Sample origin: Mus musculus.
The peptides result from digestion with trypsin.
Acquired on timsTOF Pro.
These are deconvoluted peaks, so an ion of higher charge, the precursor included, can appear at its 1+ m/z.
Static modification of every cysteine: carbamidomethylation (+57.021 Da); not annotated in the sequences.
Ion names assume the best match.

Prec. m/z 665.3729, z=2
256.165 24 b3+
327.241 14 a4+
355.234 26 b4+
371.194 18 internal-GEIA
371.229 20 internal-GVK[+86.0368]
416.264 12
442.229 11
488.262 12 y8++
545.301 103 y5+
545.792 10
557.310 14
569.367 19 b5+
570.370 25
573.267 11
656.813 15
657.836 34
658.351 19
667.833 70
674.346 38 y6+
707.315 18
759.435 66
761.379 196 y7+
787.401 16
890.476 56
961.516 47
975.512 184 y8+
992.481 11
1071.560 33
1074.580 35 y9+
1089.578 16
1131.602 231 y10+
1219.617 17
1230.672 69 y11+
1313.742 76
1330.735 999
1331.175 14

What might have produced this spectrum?
1) VVGVK[+86.0368]SEGEIAR | very likely, 90%

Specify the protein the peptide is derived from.
Rab GDP dissociation inhibitor beta (Gdi2, Q61598), residues 265 to 276.

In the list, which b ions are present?
b3, b4 and b5.